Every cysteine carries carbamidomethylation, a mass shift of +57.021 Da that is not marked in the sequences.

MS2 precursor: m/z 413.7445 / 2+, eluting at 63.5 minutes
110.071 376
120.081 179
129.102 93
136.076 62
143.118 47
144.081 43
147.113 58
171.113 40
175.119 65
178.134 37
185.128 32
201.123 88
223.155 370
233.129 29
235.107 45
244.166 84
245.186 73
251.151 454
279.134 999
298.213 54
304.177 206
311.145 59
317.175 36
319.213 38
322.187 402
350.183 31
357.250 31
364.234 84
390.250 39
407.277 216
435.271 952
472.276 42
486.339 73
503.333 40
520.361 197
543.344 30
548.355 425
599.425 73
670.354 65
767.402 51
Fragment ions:
- Imm-H, 110.071
- Imm-Y, 136.076
- internal IA, 185.128
- a2, 223.155
- b2, 251.151
- y2, 279.134
- internal IAL, 298.213
- b3-H2O, 304.177
- b3, 322.187
- a4, 407.277
- b4, 435.271
- a5, 520.361
- b5, 548.355
Likeliest peptide: HIALLPY (80%)
Observed mass: 825.474 Da

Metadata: The proteins were cleaved with trypsin. Acquisition was done on Orbitrap Exploris 480.